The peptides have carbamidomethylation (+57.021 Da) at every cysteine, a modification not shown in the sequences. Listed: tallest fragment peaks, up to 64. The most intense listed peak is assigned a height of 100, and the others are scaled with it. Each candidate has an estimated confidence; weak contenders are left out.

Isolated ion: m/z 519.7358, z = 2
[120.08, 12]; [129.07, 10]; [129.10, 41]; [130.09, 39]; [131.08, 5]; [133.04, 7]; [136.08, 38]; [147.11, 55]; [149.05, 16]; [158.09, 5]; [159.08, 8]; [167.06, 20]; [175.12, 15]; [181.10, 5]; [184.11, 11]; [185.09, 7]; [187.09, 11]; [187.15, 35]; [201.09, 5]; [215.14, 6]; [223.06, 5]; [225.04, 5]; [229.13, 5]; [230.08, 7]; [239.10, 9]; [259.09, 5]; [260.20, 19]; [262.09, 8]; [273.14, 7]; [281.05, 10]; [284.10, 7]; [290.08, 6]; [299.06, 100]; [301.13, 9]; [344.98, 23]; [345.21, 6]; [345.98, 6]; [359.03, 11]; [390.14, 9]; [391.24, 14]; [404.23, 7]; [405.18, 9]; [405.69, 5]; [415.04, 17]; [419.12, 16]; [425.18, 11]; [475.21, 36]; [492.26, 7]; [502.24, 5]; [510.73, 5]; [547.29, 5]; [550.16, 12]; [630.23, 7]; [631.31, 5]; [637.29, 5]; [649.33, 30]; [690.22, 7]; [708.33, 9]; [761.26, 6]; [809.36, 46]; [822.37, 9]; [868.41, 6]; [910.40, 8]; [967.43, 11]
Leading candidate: AGTCEEMIK
How sure: weak, 50%
Alternative assignments: AGTCEEMLK, weak, 50%
Fragment annotation (best match):
y1 147.11
y6 809.36
y1-H2O 129.10
y1-NH3 130.09
y8-H2O++ 475.21
y5 649.33
y2 260.20
internal CEE 419.12
y3 391.24
internal CEEM 550.16
y8 967.43
b2 129.07
y6++ 405.18
internal EEM 390.14
y7 910.40
b6-H2O 630.23
imm. C(cam) 133.04
b7-H2O 761.26
precursor-H2O++ 510.73
y5-H2O 631.31

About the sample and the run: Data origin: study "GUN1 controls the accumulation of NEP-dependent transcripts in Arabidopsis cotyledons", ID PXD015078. The biological source of the sample is Arabidopsis thaliana. Soluble protein extracts from 6-day-old seedlings grown on plates with or without the plastid translation inhibitor lincomycin were analysed by DDA proteomics to find chloroplast transit peptide fragments. Wild type and gun1 mutants were compared; the runs here are wild type (Col-0) only. Sample conditions: strain: Col-0; genotype: wild type; material: seedlings (cotyledons); treatment: none (no lincomycin); time: 6 days after sowing; extract: soluble protein fraction. The digestion used trypsin. The spectra were recorded on Q Exactive.